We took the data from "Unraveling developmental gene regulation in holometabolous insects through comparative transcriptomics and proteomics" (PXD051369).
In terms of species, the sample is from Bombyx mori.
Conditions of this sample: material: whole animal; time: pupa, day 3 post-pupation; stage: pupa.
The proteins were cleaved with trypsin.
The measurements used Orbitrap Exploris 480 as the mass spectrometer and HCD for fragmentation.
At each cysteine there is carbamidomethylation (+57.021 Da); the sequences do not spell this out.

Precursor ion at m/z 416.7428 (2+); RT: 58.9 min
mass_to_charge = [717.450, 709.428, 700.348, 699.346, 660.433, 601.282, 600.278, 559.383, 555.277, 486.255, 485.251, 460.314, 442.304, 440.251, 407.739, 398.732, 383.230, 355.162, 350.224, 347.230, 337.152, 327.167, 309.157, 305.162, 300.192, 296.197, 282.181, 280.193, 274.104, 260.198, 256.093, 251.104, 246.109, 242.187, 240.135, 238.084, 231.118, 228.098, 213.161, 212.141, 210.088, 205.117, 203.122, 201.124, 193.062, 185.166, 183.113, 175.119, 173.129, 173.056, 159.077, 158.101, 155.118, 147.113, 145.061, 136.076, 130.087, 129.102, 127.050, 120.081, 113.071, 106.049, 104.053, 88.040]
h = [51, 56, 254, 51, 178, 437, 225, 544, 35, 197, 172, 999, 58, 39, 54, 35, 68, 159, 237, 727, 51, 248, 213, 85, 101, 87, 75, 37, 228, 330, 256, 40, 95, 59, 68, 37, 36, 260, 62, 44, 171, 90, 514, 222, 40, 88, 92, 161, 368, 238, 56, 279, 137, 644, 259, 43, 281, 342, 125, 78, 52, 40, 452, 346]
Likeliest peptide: DGTVISLK (prob. 99%)
Molecular formula: C36H65N9O13
Intensity explained: 61%
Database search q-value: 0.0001
Order taken from the database: none
Fragment assignments: 147.113 is y1, 260.198 is y2, 347.230 is y3, 460.314 is y4, 559.383 is y5, 280.193 is y5^2, 660.433 is y6, 717.450 is y7, 173.056 is b2, 274.104 is b3, 486.255 is b5, 129.102 is y1-H2O, 130.087 is y1-NH3, 242.187 is y2-H2O, 442.304 is y4-H2O, 350.224 is y7-H2O^2, 256.093 is b3-H2O, 355.162 is b4-H2O, 555.277 is b6-H2O, 88.040 is a1, 145.061 is a2, 246.109 is a3, 407.739 is parent-H2O^2, 159.077 is int. GT, 173.129 is int. TV-CO, 183.113 is int. TV-H2O, 185.166 is int. VI-CO, 201.124 is int. TV, 213.161 is int. VI, 282.181 is int. VIS-H2O, 300.192 is int. VIS